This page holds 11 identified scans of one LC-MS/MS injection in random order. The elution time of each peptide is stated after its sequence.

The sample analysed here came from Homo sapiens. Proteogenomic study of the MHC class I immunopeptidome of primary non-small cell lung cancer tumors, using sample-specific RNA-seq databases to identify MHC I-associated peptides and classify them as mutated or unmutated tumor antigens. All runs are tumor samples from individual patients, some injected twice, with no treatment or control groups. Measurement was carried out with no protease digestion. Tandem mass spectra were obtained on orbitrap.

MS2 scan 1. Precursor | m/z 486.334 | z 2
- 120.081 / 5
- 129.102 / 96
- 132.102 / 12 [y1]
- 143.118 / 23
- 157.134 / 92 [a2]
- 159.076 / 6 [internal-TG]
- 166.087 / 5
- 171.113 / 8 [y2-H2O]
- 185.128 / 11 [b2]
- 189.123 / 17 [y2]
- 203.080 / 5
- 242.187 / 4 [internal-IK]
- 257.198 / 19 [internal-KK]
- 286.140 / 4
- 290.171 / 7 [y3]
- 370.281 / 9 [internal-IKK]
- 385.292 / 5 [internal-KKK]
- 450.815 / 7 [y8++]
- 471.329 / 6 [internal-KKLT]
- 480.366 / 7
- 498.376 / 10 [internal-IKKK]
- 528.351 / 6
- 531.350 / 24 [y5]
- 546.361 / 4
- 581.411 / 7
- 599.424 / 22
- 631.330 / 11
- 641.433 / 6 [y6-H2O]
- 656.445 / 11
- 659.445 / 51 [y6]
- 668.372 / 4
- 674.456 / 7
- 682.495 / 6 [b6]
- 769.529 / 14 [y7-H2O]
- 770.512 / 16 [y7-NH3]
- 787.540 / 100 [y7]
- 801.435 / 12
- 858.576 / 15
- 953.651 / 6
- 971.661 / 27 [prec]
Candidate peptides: {"AIKKKLTGI": "99%"}
Eluted at 24.1 min

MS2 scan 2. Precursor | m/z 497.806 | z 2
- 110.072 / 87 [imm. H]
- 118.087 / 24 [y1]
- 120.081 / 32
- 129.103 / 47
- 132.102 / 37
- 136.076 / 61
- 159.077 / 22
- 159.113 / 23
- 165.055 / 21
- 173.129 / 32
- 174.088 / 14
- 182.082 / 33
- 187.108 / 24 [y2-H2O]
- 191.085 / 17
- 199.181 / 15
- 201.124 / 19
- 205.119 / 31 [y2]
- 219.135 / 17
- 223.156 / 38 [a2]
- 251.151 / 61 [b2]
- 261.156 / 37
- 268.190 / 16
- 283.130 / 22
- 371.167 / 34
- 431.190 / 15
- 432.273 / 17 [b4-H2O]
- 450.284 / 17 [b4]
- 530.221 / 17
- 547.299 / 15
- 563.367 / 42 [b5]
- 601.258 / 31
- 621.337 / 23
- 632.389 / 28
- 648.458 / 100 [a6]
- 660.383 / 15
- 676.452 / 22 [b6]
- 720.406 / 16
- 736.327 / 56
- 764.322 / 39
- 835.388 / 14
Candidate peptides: {"HLKALINSV": "99%"}
Eluted at 43.6 min

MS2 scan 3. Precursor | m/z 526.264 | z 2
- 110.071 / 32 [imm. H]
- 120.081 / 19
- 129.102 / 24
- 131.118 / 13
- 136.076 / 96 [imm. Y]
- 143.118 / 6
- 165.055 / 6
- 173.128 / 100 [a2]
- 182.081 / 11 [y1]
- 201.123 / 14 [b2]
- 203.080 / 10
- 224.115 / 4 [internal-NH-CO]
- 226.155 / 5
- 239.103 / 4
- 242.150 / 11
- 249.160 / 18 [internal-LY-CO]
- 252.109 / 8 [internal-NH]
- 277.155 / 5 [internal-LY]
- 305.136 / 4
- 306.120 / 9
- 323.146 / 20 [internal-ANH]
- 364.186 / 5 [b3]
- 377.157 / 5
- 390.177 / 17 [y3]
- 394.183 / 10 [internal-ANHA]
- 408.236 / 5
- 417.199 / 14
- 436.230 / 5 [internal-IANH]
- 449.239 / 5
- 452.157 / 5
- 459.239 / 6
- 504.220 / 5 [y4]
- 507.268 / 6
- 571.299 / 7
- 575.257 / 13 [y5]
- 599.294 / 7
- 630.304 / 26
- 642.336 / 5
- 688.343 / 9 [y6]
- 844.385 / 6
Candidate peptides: {"SLYIANHAY": "99%"}
Eluted at 43.3 min

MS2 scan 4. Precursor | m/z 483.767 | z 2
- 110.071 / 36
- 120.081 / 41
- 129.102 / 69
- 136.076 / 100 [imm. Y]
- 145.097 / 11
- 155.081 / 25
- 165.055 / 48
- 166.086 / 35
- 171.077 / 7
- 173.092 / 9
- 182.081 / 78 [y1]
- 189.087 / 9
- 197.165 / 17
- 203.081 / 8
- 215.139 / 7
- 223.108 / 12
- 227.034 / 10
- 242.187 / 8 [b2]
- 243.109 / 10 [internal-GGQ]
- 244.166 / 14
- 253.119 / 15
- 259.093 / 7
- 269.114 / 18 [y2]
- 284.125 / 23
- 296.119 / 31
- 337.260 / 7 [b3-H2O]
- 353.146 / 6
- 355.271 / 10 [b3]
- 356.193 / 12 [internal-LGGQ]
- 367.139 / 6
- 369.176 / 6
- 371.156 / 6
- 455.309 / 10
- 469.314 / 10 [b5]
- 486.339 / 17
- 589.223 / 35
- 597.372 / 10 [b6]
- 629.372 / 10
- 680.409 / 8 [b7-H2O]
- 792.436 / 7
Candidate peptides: {"KLLGGQTSY": "99%"}
Eluted at 34.0 min

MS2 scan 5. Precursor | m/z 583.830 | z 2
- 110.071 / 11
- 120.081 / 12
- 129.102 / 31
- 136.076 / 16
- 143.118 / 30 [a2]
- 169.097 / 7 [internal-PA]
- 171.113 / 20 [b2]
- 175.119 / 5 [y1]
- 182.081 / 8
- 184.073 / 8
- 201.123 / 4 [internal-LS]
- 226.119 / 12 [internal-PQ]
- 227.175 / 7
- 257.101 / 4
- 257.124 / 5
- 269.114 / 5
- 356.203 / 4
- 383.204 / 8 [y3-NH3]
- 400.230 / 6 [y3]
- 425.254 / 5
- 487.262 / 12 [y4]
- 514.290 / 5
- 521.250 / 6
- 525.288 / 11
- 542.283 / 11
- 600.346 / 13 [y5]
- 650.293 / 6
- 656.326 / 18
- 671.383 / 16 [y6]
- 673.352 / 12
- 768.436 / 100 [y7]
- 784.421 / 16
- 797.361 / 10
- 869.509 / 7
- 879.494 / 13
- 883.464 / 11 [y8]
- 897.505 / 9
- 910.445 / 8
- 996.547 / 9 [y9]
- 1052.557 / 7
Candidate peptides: {"AVLDPALSPQR": "99%"}
Likely also present: RQAWNKLSY (2+, m/z 583.31): y1 = 182.081, y2 = 269.114, b3 = 356.203, b4 = 542.283, b5 = 656.326, b6 = 784.421, b7 = 897.505
Eluted at 39.9 min

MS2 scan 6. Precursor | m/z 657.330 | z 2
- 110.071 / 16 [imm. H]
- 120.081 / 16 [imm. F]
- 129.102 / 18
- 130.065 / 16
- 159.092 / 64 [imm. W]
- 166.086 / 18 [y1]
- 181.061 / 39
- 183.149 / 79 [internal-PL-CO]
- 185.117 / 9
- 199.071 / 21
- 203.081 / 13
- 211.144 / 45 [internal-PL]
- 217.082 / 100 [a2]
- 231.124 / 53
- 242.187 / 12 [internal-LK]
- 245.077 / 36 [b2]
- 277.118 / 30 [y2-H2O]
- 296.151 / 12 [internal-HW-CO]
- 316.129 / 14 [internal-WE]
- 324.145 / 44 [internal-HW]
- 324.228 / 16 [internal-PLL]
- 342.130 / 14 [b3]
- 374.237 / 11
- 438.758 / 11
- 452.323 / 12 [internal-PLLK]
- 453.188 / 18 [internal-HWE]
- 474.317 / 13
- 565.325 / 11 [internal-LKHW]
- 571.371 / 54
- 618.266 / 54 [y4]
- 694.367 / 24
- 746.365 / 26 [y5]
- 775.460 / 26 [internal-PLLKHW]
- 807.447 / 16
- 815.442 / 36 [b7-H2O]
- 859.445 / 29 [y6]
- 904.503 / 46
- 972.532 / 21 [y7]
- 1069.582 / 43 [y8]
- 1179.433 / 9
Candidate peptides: {"DEPLLKHWEF": "99%"}
Eluted at 70.7 min

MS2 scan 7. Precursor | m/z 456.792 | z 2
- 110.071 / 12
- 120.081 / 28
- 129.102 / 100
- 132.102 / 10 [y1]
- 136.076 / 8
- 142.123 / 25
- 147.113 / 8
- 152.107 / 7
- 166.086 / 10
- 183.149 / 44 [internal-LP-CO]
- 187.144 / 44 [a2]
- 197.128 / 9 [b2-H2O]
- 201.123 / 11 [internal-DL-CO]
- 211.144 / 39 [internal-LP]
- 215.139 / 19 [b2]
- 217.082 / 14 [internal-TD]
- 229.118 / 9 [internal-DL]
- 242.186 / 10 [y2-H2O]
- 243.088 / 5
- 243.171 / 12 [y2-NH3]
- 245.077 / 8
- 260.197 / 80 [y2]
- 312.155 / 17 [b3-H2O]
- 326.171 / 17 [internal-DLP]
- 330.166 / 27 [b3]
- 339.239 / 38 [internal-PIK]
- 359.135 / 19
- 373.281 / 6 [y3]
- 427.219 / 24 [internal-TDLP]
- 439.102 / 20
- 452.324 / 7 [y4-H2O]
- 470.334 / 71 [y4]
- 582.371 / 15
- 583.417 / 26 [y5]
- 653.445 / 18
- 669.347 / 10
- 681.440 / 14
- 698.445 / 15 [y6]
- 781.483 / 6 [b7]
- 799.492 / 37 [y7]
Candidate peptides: {"ITDLPIKL": "99%"}
Eluted at 64.5 min

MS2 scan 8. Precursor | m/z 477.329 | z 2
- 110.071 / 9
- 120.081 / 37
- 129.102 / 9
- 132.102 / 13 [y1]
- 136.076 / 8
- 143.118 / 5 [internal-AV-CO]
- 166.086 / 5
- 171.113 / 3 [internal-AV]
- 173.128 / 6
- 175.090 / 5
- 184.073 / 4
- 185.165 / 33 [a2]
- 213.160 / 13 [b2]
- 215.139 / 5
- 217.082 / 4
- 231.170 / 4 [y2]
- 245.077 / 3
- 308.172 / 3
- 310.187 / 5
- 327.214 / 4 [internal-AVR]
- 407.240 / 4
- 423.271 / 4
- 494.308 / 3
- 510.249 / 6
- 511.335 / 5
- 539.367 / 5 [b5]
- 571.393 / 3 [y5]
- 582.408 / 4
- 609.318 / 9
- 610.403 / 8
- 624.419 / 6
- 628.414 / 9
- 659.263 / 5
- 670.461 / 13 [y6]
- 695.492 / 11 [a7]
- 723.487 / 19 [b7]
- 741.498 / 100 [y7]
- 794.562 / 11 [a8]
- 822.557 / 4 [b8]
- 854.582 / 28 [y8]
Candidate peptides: {"VLAVRIAVL": "98%"}
Eluted at 69.9 min

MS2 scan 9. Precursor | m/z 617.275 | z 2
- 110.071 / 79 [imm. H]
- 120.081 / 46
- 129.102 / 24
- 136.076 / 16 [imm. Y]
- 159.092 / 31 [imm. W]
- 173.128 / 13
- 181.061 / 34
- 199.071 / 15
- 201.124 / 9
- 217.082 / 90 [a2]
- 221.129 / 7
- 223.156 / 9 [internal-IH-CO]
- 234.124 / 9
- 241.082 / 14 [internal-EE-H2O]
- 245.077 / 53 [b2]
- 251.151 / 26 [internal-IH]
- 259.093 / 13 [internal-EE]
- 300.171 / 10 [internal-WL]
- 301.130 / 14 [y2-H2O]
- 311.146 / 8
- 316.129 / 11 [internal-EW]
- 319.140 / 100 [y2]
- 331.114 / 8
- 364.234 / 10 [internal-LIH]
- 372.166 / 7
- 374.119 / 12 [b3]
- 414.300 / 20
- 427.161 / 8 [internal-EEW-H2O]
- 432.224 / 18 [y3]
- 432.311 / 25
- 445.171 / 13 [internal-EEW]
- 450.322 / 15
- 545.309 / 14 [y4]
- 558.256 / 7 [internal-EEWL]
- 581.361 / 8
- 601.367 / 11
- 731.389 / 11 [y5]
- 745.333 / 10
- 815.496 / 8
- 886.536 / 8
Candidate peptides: {"DEEEWLIHY": "99%"}
Eluted at 65.9 min

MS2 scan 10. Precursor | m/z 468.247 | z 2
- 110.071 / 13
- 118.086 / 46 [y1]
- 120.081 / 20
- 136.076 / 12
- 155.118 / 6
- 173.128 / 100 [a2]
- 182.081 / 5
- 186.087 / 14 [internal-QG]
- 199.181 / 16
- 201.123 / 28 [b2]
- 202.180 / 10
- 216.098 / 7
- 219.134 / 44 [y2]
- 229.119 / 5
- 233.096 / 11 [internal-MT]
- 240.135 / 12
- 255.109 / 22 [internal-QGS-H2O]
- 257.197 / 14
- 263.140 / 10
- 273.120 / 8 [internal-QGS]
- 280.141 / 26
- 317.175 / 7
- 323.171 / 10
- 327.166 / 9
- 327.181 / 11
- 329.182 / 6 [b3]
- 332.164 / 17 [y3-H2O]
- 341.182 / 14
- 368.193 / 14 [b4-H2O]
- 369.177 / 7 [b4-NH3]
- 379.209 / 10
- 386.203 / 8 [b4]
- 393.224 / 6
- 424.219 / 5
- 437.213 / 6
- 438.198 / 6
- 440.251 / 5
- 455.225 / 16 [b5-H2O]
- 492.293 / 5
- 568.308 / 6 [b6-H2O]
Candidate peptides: {"SLQGSIMTV": "99%"}
Eluted at 55.3 min

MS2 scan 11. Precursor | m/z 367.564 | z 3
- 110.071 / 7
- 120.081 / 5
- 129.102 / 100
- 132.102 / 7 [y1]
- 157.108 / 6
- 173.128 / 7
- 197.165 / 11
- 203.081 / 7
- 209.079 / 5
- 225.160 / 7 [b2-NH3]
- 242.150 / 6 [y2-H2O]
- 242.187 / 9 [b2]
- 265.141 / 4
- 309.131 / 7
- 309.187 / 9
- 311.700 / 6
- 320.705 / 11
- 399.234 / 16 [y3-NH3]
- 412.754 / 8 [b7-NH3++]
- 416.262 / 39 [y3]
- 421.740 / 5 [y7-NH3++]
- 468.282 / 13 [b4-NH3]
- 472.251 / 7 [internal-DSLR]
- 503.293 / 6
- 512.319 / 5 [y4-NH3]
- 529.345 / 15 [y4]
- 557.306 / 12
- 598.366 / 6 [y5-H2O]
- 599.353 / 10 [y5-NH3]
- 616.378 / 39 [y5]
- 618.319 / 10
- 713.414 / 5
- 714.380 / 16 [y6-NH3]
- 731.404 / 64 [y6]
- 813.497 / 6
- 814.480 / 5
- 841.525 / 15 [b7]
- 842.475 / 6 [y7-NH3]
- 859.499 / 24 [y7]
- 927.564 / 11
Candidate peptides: {"KLKDSLRQL": "99%"}
Eluted at 34.1 min